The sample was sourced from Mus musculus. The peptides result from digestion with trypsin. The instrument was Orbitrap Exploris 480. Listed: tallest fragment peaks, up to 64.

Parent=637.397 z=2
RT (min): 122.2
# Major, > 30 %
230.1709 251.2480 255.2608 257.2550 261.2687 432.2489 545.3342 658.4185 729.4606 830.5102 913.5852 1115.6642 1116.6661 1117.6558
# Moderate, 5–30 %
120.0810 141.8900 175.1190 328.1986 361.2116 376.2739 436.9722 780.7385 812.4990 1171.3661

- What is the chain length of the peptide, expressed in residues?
  Length: 10 residues.

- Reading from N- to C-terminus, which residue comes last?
  Arginine, symbol R.

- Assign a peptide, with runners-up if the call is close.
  {"[+229.1629]-MALLATVLGR": 0.99}

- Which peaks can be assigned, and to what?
  175.12 [y1+], 913.59 [y9+], 361.21 [b1+], 432.25 [b2+], 545.33 [b3+], 658.42 [b4+], 729.46 [b5+], 830.51 [b6+], 328.20 [y3-NH3+], 812.50 [b6-H2O+], 230.17 [whole tag]

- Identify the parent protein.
  Multifunctional protein CAD (Cad, B2RQC6), residues 2215 to 2224.

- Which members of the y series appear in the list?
  y1 and y9.

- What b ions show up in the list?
  b1, b2, b3, b4, b5 and b6.